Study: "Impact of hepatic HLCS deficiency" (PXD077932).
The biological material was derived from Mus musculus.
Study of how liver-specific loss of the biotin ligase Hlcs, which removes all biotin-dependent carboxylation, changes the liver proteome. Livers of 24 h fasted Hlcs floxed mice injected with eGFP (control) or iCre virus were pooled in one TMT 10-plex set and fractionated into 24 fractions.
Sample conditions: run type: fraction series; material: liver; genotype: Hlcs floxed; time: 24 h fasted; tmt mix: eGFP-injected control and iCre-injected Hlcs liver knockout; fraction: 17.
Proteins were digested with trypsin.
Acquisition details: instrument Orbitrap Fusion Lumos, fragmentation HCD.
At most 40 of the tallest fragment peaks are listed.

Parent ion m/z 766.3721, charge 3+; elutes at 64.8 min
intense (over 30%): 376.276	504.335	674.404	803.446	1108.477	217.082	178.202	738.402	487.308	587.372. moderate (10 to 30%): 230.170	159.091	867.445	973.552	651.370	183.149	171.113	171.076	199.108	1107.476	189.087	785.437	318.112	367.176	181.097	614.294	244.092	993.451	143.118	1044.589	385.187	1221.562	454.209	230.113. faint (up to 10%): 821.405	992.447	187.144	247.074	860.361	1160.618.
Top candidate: TDLPTWSAAMDAGLESM[+15.9949]QK[+229.1629]
Match confidence: highly likely
Next best: none close
Molecular formula: C95[13C]4H158N23[15N]O34S2
Precursor error: +1.2 ppm
Explained intensity: 70%
Bonds covered: 6 of 18
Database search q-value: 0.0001
Organism: Mus musculus
Order not shown by the fragments: T1-D2, L3-L14
Annotation: y1 376.276, y2 504.335, y4-CH4SO 674.404, y5-CH4SO 803.446, b2 217.082, y4 738.402, y2-NH3 487.308, y3-CH4SO 587.372, whole tag 230.170, immonium W 159.091, y5 867.445, y7-CH4SO 973.552, y3 651.370, a2 189.087, int(AMD) 318.112, int(PTW-H2O) 367.176, int(PTWSAA) 614.294, int(DAG) 244.092, y8-CH4SO 1044.589, int(PTW) 385.187, int(SAA) 230.113